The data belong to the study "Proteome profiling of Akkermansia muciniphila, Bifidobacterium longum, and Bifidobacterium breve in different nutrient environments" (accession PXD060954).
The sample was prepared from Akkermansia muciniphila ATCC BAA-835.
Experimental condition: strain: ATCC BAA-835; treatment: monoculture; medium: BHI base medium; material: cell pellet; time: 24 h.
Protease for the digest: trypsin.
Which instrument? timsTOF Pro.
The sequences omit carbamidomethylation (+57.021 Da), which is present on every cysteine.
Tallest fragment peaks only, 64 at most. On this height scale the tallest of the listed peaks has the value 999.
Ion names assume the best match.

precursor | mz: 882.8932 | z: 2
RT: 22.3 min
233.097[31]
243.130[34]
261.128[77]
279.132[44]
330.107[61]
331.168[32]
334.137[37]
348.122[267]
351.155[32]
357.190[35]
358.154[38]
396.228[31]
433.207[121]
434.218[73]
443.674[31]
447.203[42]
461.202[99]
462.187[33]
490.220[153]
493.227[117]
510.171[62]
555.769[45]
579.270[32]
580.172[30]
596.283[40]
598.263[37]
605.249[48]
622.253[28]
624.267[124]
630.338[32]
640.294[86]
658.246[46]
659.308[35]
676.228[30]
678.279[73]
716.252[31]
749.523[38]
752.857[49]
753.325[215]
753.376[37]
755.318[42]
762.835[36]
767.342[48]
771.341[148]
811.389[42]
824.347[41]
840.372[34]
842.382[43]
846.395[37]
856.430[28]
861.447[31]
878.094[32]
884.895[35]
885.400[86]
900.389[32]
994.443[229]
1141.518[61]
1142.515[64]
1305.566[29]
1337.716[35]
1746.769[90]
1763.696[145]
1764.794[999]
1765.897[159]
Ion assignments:
348.122,b3
994.443,y8
753.325,b6-H2O
490.220,y4
771.341,b6
624.267,b5
433.207,a4
493.227,TDIY internal
461.202,b4
1142.515,b9-H2O
330.107,b3-H2O
1141.518,y9
605.249,y5
233.097,b2
Best hit: MTDIYFIEFDEEGR
Confidence in the match: secure
Share of listed intensity explained: 35%
Bonds covered: 7 of 13
Source protein: Prepilin-type N-terminal cleavage/methylation domain-containing protein (Amuc_1523, B2ULF7)
Residues: 176-189
Protein's organism: Akkermansia muciniphila
Measured neutral mass: 1763.772 Da